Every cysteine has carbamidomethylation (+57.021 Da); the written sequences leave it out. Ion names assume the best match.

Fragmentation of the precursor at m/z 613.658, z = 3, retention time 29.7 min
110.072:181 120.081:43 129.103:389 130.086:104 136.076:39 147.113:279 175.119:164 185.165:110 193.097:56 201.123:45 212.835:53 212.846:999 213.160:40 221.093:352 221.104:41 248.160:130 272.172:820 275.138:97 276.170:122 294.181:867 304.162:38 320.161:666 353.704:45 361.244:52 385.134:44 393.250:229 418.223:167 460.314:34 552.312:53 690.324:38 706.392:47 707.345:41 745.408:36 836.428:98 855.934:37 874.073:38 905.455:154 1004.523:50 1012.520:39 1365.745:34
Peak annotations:
110.072  imm. H
129.103  y1-H2O
130.086  y1-NH3
147.113  y1
248.160  y2
276.170  b5-H2O++
353.704  b6++
361.244  y3
418.223  b7++
460.314  y4
552.312  b5-NH3
690.324  b12++
706.392  b6
855.934  y15++
905.455  y8
1004.523  y9
Proposed sequence: KVNLNHEVSNEDVLTK
Probability correct: 99%
Calculated monoisotopic mass: 1837.9534 Da | Intensity explained: 27% | Taxon: Homo sapiens | Order taken from the database: V2-H6, S9-D12

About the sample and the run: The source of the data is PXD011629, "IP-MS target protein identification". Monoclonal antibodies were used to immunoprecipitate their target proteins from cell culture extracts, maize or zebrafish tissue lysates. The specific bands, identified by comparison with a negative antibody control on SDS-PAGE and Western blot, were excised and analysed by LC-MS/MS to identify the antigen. Conditions of this sample: material: SDS-PAGE gel band of immunoprecipitate; treatment: immunoprecipitation with monoclonal antibody; extract: antibody pull-down, in-gel digest. Protease for the digest: trypsin. The spectra were recorded with HCD fragmentation.